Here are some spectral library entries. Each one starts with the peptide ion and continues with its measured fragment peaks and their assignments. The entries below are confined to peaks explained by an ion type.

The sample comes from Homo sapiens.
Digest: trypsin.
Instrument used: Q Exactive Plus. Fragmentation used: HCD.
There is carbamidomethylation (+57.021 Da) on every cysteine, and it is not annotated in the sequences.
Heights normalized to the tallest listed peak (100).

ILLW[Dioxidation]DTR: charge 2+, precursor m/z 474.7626
<158.092, 11> y1-NH3;<159.092, 4> immonium W;<175.119, 24> y1;<199.181, 38> a2;<227.176, 12> b2;<259.140, 10> y2-NH3;<276.167, 100> y2;<332.159, 4> internal LW[Dioxidation];<334.103, 3> internal W[Dioxidation]D;<391.191, 5> y3
<592.235, 17> y4-NH3;<609.261, 13> y4;<722.347, 33> y5;<835.429, 16> y6
Confidence: 0.90

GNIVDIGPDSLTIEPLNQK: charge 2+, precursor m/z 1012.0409
<201.124, 5> internal SL;<211.144, 4> internal PL;<213.087, 4> internal PD;<228.135, 6> internal NI;<243.110, 6> internal NQ;<257.161, 25> a3;<258.143, 7> y2-NH3;<270.109, 5> internal GPD;<275.171, 4> y2;<285.156, 53> b3
<300.119, 4> internal PDS;<325.187, 7> internal PLN;<328.187, 10> internal IVD;<367.197, 6> b4-NH3;<372.187, 10> y3-NH3;<384.226, 9> b4;<389.215, 19> y3;<442.231, 4> internal NIVD;<453.246, 10> internal PLNQ;<454.230, 9> internal EPLN
<471.257, 5> a5;<481.239, 4> b5-H2O;<482.225, 7> b5-NH3;<485.274, 3> y4-NH3;<499.251, 12> b5;<502.300, 5> y4;<582.329, 13> y5-NH3;<599.351, 100> y5;<612.336, 4> b6;<710.383, 17> y6-H2O
<728.394, 21> y6;<841.481, 8> y7;<942.524, 14> y8;<1142.642, 6> y10;<1354.724, 14> y12;<1411.744, 25> y13;<1524.826, 4> y14;<1639.847, 5> y15
Confidence: 0.99

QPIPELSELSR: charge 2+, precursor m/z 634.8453
<158.093, 10> y1-NH3;<175.119, 38> y1;<183.149, 16> internal PI-CO;<189.087, 6> internal SE-CO;<199.108, 20> internal PE-CO;<201.123, 7> internal LS;<208.108, 60> b2-H2O;<209.090, 15> b2-NH3;<211.144, 8> internal PI;<217.080, 13> internal SE
<226.119, 6> b2;<227.103, 26> internal PE;<243.134, 7> internal EL;<321.192, 7> b3-H2O;<322.176, 13> b3-NH3;<330.166, 6> internal ELS;<339.204, 11> b3;<340.188, 9> internal IPE;<375.238, 7> y3;<456.741, 6> y8-H2O++
<465.748, 22> y8++;<591.311, 26> y5;<625.840, 50> prec-H2O++;<704.394, 40> y6;<833.435, 25> y7;<930.490, 100> y8;<1043.575, 24> y9
Confidence: 0.99